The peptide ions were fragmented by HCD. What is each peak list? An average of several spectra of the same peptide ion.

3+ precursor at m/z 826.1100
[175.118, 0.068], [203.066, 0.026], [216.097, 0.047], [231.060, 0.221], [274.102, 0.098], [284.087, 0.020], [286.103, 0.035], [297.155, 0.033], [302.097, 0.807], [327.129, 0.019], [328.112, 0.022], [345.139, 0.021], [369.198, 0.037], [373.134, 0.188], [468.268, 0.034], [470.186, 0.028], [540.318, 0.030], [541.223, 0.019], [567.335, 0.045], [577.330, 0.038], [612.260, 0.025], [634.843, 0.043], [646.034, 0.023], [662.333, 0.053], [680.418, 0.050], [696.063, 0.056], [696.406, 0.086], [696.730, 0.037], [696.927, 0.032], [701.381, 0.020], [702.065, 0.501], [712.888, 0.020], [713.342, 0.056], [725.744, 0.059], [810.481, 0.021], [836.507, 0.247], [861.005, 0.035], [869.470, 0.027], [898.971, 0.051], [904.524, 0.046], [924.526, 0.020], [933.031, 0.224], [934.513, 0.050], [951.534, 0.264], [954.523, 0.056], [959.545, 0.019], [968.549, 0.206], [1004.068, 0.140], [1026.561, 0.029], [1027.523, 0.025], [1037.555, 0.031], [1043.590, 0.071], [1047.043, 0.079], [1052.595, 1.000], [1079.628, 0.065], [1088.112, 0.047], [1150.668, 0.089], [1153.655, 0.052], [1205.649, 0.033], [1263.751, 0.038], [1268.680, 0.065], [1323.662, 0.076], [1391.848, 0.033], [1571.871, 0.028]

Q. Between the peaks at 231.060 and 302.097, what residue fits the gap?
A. Measured gap 71.037 versus residue mass 71.037: a match to alanine (A).

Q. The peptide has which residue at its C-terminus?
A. Arginine [R].

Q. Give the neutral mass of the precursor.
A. 2475.308 Da. Working: subtract the proton mass 1.00728 from the m/z, then multiply by 3.

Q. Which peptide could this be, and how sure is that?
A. DDAAPAAGSTLDKIAKN[+0.9840]GVIVVGHR
Est. probability: 0.99

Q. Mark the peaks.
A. 175.118 = y1, 203.066 = a2, 216.097 = AGS internal, 231.060 = b2, 274.102 = a3, 284.087 = b3-H2O, 297.155 = PAAG internal, 302.097 = b3, 345.139 = a4, 369.198 = y3, 373.134 = b4, 468.268 = y4, 470.186 = b5, 540.318 = y10^2, 541.223 = b6, 567.335 = y5, 612.260 = b7, 680.418 = y6, 725.744 = y22^3, 810.481 = y15^2, 836.507 = y8, 861.005 = y16^2, 904.524 = y17^2, 933.031 = y18^2, 934.513 = y9-NH3, 951.534 = y9, 959.545 = y19-H2O^2, 968.549 = y19^2, 1004.068 = y20^2, 1043.590 = y21-H2O^2, 1052.595 = y21^2, 1079.628 = y10, 1088.112 = y22^2, 1150.668 = y11, 1263.751 = y12, 1391.848 = y13